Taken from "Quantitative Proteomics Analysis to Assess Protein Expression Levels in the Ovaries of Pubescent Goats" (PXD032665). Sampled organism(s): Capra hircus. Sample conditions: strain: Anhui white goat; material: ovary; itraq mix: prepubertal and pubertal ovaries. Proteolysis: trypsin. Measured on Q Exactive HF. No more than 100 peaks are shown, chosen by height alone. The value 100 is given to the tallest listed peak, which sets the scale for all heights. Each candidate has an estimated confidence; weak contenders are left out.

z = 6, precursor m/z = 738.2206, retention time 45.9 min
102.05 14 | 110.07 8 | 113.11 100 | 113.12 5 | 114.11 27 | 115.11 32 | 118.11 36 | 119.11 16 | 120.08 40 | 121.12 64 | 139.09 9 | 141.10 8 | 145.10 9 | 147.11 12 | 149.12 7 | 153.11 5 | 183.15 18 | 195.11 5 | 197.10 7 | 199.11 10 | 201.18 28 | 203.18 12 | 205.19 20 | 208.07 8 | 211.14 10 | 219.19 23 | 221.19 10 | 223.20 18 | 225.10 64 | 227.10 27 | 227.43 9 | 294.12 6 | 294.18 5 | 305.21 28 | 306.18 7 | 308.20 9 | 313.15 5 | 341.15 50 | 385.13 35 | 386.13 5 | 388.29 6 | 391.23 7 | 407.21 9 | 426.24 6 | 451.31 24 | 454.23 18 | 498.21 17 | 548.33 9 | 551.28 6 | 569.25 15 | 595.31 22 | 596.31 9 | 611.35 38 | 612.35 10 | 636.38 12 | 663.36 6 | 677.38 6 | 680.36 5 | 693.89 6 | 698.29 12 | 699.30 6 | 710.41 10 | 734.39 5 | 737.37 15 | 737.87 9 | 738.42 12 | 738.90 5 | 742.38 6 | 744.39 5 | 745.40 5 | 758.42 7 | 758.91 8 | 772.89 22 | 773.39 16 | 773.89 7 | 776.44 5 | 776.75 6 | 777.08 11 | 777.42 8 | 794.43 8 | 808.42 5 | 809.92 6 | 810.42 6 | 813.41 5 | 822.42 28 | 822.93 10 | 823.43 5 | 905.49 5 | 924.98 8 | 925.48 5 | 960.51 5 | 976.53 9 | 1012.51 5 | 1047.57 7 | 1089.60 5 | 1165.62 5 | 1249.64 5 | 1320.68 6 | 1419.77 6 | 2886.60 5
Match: SHC[Carbamidomethyl]IAEIDK[iTRAQ8plex]DAVPENLPPLTADFAEDK[iTRAQ8plex]EVC[Carbamidomethyl]K[iTRAQ8plex] [almost certain, 99%]
Modifications: carbamidomethylation on C3, an iTRAQ 8-plex tag on K9, an iTRAQ 8-plex tag on K27, carbamidomethylation on C30 and an iTRAQ 8-plex tag on K31 | Mass error: -0.2 ppm | Share of listed intensity explained: 63% | Measured neutral mass: 4423.280 Da | Stretches of unproven order: S1-H2, I7-A11, P13-L16, P18-T20, D22-A24, K27-E28
Peak annotations: 451.31 is y1, 611.35 is y2, 306.18 is y2++, 710.41 is y3, 636.38 is y5++, 693.89 is y6++, 758.42 is y7++, 924.98 is y10++, 960.51 is y11++, 744.39 is y14+++, 776.75 is y15+++, 225.10 is b2, 385.13 is b3, 498.21 is b4, 569.25 is b5, 698.29 is b6, 772.89 is b11++, 822.42 is b12++, 813.41 is b12-H2O++, 197.10 is a2, 308.20 is internal LPP, 341.15 is internal PEN, 454.23 is internal PENL, 551.28 is internal PENLP, 595.31 is internal PPLTAD, 663.36 is internal DK[iTRAQ8plex]D, 677.38 is internal EDK[iTRAQ8plex], 102.05 is Imm-E, 110.07 is Imm-H, 305.21 is cleaved tag, 113.11 is reporter ion, 113.12 is reporter ion, 114.11 is reporter ion, 115.11 is reporter ion, 118.11 is reporter ion, 119.11 is reporter ion, 121.12 is reporter ion, 386.13 is b3 M+1, 596.31 is internal PPLTAD M+1, 612.35 is y2 M+1, 699.30 is b6 M+1, 773.39 is b11++ M+1, 773.89 is b11++ M+2, 777.08 is y15+++ M+1, 777.42 is y15+++ M+2, 822.93 is b12++ M+1, 823.43 is b12++ M+2, 925.48 is y10++ M+1